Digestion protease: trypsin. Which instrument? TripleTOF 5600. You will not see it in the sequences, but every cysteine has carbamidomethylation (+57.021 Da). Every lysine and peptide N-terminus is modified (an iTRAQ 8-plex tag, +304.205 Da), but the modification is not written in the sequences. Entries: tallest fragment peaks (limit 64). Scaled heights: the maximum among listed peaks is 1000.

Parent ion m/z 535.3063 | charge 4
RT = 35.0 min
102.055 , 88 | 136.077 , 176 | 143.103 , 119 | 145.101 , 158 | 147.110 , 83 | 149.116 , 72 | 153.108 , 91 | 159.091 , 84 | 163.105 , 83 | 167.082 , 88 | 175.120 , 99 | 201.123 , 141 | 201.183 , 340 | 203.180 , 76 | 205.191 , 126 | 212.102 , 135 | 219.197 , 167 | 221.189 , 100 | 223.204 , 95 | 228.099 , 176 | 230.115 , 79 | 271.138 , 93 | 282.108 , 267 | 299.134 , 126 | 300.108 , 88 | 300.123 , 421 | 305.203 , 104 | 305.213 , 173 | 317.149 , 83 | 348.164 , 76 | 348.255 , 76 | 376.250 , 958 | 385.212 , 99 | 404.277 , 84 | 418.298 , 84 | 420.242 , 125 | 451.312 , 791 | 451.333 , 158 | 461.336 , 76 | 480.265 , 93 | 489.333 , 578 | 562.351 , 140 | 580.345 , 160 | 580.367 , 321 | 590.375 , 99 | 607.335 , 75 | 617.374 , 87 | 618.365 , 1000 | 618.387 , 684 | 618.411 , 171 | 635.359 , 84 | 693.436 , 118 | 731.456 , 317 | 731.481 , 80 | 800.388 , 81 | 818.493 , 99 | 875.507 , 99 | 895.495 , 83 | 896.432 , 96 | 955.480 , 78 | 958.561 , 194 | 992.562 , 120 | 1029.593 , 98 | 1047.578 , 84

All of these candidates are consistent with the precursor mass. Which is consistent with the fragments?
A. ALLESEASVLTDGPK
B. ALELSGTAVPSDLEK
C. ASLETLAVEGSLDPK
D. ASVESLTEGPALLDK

B, peptide ALELSGTAVPSDLEK. The b and y ions that match come to 5 for A, 12 for B, 2 for C and 4 for D.

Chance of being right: 99%
Assignments: imm(E) at 102.06; int(LS) at 201.12; intact tag at 305.21; a_1 at 348.26; b_1 at 376.25; y_1 at 451.31; a_2 at 461.34; b_2 at 489.33; y_2-H2O at 562.35; y_2 at 580.37; a_3 at 590.38; b_3 at 618.39; y_3 at 693.44; b_4 at 731.46; b_5 at 818.49; b_6 at 875.51; y_5 at 895.50; b_7-H2O at 958.56; y_6 at 992.56; b_8-H2O at 1029.59; b_8 at 1047.58